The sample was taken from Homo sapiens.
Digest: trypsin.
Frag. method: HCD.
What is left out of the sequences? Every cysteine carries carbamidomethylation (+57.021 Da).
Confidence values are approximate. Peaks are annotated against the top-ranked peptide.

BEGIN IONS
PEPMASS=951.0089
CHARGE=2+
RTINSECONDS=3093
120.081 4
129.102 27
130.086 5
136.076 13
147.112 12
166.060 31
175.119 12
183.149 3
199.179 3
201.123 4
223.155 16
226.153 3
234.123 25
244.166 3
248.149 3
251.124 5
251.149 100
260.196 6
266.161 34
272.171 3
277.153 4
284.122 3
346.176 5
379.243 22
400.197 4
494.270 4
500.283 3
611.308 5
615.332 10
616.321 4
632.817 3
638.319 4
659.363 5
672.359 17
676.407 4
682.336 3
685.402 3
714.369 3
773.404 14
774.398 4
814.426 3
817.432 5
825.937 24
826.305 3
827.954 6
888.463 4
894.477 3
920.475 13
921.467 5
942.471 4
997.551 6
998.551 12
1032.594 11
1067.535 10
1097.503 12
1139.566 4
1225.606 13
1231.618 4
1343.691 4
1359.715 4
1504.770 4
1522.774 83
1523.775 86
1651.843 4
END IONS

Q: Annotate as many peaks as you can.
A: 120.081 -> Imm-F | 129.102 -> y(1)-H2O | 130.086 -> y(1)-NH3 | 147.112 -> y(1) | 201.123 -> int(TV) | 223.155 -> a(2) | 226.153 -> int(KP) | 251.149 -> b(2) | 260.196 -> y(2) | 266.161 -> int(HK) | 284.122 -> int(GPE) | 379.243 -> b(3) | 615.332 -> y(5) | 672.359 -> y(6) | 676.407 -> b(6) | 773.404 -> y(7) | 817.432 -> y(15)-NH3(2+) | 825.937 -> y(15)(2+) | 894.477 -> y(16)(2+) | 920.475 -> y(8) | 1067.535 -> y(9) | 1225.606 -> y(11) | 1504.770 -> y(14)-H2O | 1522.774 -> y(14) | 1523.775 -> y(14) M+1

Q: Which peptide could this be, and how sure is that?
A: IHKPTVSAFFTGPEELK
Conf.: firm
Other candidates: none